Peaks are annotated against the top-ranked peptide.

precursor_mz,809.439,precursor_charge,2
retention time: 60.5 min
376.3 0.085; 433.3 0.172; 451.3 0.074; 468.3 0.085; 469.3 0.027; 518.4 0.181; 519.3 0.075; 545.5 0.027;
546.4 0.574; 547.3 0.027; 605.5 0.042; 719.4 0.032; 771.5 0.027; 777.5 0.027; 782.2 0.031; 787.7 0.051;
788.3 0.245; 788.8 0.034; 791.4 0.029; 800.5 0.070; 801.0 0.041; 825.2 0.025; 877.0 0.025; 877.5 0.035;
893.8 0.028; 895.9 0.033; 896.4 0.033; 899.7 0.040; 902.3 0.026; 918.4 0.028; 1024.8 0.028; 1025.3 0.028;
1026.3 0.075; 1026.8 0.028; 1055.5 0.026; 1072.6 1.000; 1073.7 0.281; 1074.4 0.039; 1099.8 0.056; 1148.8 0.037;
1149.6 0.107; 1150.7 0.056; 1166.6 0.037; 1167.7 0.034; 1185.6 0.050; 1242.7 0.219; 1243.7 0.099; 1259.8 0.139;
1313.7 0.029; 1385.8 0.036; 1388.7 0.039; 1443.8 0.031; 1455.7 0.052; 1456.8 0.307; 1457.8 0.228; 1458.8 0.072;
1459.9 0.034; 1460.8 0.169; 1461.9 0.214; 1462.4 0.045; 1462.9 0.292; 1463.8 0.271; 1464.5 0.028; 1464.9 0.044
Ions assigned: 519.3 = y4, 719.4 = y6 +SL, 918.4 = y8 +AQ, 1072.6 = y10 +PG, 1185.6 = y11 +L, 1242.7 = y12 +G, 376.3 = b1 +[+304.2071]-A, 433.3 = b2 +G, 546.4 = b3 +L, 771.5 = b6 +PGA, 899.7 = b7 +Q, 1099.8 = b9 +SL, 1259.8 = b10 +C[+57.0215], 1443.8 = b12 +PS, 1055.5 = y10-NH3, 518.4 = a3, 800.5 = p-H2O 2+, 547.3 = b3 isotope, 1073.7 = y10 isotope, 1243.7 = y12 isotope
Sequence: [+304.2071]-AGLPGAQSLC[+57.0215]PSR - 99%
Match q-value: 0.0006; Protein's organism: Macaca mulatta; Order not fixed by the main ion series: P4-G5, S8-L9, P11-S12

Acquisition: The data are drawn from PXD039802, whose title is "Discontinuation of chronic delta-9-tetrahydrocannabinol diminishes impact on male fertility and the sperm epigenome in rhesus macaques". The origin of the sample is Macaca mulatta. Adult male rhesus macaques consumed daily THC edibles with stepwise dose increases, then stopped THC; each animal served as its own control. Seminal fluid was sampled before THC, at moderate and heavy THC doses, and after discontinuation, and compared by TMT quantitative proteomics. Conditions of this sample: run type: fraction series; material: seminal fluid; mixed conditions: pre-THC, moderate THC, heavy THC and post-discontinuation samples plus pooled reference. Proteolysis was carried out with trypsin. Measured on Orbitrap Fusion. Fragment masses are of low resolution, good to about 0.5 m/z.